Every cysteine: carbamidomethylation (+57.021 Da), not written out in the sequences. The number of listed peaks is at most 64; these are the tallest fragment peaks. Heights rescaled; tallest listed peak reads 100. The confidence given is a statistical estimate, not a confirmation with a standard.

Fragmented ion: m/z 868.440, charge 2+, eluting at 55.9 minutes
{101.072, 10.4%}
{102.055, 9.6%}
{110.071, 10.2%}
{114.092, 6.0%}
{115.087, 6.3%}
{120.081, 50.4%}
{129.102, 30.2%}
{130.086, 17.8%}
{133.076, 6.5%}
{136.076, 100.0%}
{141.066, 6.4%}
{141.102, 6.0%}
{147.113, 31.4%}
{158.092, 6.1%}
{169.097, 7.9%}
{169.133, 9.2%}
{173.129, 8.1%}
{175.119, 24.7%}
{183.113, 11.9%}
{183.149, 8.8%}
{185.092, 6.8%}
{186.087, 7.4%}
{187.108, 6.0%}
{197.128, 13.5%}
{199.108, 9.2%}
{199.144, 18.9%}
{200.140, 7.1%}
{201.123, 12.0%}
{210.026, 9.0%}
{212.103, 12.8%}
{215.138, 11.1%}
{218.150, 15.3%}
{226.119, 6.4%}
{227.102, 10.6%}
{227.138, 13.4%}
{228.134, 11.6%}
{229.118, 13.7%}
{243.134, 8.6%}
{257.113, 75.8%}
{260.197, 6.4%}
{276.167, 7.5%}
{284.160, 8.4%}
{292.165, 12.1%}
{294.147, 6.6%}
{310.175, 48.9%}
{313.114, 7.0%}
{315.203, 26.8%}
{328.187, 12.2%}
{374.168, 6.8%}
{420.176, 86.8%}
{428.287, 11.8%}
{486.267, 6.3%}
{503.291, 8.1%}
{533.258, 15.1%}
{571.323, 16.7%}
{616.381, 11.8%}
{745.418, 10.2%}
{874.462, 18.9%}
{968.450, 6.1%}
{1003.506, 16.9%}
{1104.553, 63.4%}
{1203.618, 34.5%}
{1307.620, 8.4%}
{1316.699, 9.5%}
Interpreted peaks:
175.119	y1
276.167	y2
503.291	y4
616.381	y5
745.418	y6
874.462	y7
1003.506	y8
1104.553	y9
1203.618	y10
1316.699	y11
257.113	b2
420.176	b3
533.258	b4
158.092	y1-17
486.267	y4-17
114.092	a1
229.118	a2
173.129	int(VT-28)
183.113	int(VT-18)
197.128	int(LT-18)
200.140	int(IN-28)
201.123	int(VT)
215.138	int(LT)
228.134	int(IN)
243.134	int(EI)
102.055	imm. E
136.076	imm. Y
Peptide call: (ac)-VDYLVTEEEINLTR (near certain, 99%)
Molecular formula: C76H122N18O28
Intensity explained: 55%
Protein's organism: Homo sapiens
Precursor neutral mass: 1734.865 Da
Order not shown by the fragments: V1-D2, N11-L12

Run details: Source organism: Homo sapiens. Experimental condition: material: ejaculated spermatozoa. enzyme=trypsin. Acquired with HCD fragmentation.